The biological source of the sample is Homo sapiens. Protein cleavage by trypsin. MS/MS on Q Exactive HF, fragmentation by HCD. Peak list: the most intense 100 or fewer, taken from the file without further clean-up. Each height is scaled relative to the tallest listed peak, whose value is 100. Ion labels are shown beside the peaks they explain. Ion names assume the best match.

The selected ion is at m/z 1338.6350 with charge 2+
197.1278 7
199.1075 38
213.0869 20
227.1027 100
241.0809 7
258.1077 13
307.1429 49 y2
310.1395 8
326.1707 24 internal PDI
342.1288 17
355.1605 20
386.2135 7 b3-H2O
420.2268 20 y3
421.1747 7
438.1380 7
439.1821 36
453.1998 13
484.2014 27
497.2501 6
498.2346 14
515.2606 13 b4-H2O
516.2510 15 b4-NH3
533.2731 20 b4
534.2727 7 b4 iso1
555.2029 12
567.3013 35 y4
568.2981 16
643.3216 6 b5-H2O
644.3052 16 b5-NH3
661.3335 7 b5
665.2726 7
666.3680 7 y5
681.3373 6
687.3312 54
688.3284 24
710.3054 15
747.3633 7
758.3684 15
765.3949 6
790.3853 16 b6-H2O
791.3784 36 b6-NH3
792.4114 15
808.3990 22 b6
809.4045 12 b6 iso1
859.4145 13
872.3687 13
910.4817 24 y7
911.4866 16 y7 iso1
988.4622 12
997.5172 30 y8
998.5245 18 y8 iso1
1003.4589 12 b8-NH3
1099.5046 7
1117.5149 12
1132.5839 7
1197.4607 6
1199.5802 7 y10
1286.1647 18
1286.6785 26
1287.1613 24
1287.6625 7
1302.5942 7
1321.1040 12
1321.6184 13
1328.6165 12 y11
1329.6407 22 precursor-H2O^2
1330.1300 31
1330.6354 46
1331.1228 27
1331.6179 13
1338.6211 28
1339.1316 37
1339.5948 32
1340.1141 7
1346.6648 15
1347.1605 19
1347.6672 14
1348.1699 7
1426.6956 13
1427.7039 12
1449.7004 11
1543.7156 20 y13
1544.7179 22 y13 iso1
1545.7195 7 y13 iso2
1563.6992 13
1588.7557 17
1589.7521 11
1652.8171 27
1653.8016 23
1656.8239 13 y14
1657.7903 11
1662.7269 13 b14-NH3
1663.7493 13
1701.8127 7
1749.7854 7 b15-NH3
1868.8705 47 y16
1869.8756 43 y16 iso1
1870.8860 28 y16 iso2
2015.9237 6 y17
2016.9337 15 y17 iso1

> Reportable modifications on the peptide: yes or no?
Yes, the peptide bears carbamidomethylation on C21.

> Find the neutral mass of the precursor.
First m/z − 1.00728, then × 2: 2675.255 Da.

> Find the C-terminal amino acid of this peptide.
Lysine, i.e. K.

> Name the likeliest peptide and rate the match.
1) QFKEQFPDISQESDSPFVFIC(cam)K, firm

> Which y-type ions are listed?
y2, y3, y4, y5, y7, y8, y10, y11, y13, y14, y16 and y17.

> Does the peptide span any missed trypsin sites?
1; cleavage was missed after K3.